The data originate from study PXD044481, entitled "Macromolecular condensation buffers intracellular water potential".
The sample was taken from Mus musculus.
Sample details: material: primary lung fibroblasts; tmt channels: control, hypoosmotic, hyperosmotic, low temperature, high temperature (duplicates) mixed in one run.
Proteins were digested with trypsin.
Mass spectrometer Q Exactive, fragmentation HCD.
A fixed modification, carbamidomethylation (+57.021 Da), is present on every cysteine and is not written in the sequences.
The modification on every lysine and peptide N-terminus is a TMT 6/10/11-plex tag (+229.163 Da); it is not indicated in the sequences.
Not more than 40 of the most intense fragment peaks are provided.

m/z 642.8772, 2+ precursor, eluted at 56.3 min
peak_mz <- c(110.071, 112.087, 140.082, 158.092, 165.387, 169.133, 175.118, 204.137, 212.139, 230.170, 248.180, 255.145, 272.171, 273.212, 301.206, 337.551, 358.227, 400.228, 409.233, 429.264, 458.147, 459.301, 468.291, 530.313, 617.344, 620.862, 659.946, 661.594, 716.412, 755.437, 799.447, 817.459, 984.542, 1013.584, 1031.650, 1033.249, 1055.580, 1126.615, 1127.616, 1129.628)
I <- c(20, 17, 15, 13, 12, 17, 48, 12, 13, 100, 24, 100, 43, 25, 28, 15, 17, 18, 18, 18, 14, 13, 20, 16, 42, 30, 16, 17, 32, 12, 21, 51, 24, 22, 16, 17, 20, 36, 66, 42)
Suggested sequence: AGATSVTPVPR
Estimated probability: 99%
Runners-up: none
Mods: only the fixed ones; Formula: C53[13C]4H98N15[15N]O17; Theoretical neutral mass: 1283.7400 Da; Precursor error: -0.1 ppm; Share of listed intensity explained: 59%; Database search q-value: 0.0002; Source protein: Mitogen-activated protein kinase kinase kinase 6 (Map3k6, Q9WTR2); Residues: 1278-1288; Stretches of unproven order: P8-V9
Matched peaks:
| m/z | ion |
|---|---|
| 112.087 | imm R-NH3 |
| 158.092 | y1-NH3 |
| 175.118 | y1 |
| 230.170 | tag ion |
| 255.145 | y2-NH3 |
| 272.171 | y2 |
| 273.212 | a1 |
| 301.206 | b1 |
| 358.227 | b2 |
| 429.264 | b3 |
| 468.291 | y4 |
| 530.313 | b4 |
| 617.344 | b5 |
| 716.412 | b6 |
| 755.437 | y7 |
| 799.447 | b7-H2O |
| 817.459 | b7 |
| 984.542 | y10 |
| 1013.584 | b9 |